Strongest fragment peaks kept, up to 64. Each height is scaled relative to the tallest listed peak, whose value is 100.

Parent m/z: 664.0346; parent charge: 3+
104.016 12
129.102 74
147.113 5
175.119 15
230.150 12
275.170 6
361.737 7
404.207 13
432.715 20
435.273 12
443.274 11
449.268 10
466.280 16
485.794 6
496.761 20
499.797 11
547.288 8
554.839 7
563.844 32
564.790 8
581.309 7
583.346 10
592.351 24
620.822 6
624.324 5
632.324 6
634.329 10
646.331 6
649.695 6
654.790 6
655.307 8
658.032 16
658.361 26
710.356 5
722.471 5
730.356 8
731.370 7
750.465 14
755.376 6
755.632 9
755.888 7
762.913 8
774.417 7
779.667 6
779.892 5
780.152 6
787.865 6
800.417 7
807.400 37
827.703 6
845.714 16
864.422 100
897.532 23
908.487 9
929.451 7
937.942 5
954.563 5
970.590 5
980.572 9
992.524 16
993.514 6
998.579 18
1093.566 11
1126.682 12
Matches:
* TGKRPPIFTKGPEDYKR, 99%
Mods: none; Molecular formula: C90H144N26O25; Matched intensity: 65%; Cleavages seen: 10 of 16; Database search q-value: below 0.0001; Protein: Glycosyl hydrolase family 109 protein 1 (Amuc_0017, B2UL75); Location: 123-139; Taxon: Akkermansia muciniphila; Neutral mass: 1989.082 Da; Order not fixed by the main ion series: T1-R4, P5-I7, Y15-K16
Annotated peaks:
y1 175.119
y3 466.280
y4 581.309
y5 710.356
y6 807.400
y6(2+) 404.207
y7 864.422
y7(2+) 432.715
y8 992.524
y8(2+) 496.761
y9 1093.566
y9(2+) 547.288
y10(2+) 620.822
y13(2+) 774.417
b4 443.274
b7 750.465
b8 897.532
b8(2+) 449.268
b9 998.579
b9(2+) 499.797
b10 1126.682
b10(2+) 563.844
b11(2+) 592.351
b14(2+) 762.913
b16(2+) 908.487
b9-H2O 980.572
b10-H2O(2+) 554.839
b11-H2O(2+) 583.346
a7 722.471
a9 970.590
prec-H2O(3+) 658.032
prec-NH3(3+) 658.361
internal TK 230.150

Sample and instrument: The origin of the sample is Akkermansia muciniphila ATCC BAA-835. Conditions of this sample: strain: MucT (ATCC BAA-835); material: cells; medium: basal medium; treatment: vehicle control; time: 21 h. Proteins were digested with trypsin. Acquisition details: instrument Orbitrap Exploris 480, fragmentation HCD.